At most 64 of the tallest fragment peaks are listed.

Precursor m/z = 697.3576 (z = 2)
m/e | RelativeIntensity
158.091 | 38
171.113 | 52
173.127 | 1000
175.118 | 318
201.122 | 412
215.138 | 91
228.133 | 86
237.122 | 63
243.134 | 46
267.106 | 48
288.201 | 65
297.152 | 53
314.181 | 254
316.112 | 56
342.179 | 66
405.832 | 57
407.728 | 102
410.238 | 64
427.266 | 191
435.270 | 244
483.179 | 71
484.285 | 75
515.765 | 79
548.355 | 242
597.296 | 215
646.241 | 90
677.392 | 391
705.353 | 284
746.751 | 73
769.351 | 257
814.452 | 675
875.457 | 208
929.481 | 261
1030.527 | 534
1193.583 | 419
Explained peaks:
ion	m/z
y1	175.118
y2	288.201
y3	435.270
y4	548.355
y5	677.392
y6	814.452
y6^2+	407.728
y7	929.481
y8	1030.527
y8^2+	515.765
y9	1193.583
y9^2+	597.296
b2	201.122
y1-17	158.091
a2	173.127
EI-28 internal	215.138
EI internal	243.134
HE internal	267.106
TDHE internal	483.179
Shortlist:
1. SLYTDHEIFLR - 0.99
Mods: none | Precursor error: -2.2 ppm | Matched intensity: 73% | Bonds covered: 9 of 10 | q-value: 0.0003 | Measured neutral mass: 1392.701 Da

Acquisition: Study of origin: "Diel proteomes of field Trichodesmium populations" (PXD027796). Sample details: organism: Trichodesmium; material: colonies of mixed morphology; setting: open ocean surface, subtropical Atlantic; extract: SDS protein extract, tryptic digest. Digested with trypsin. Instrument of acquisition: Q Exactive HF.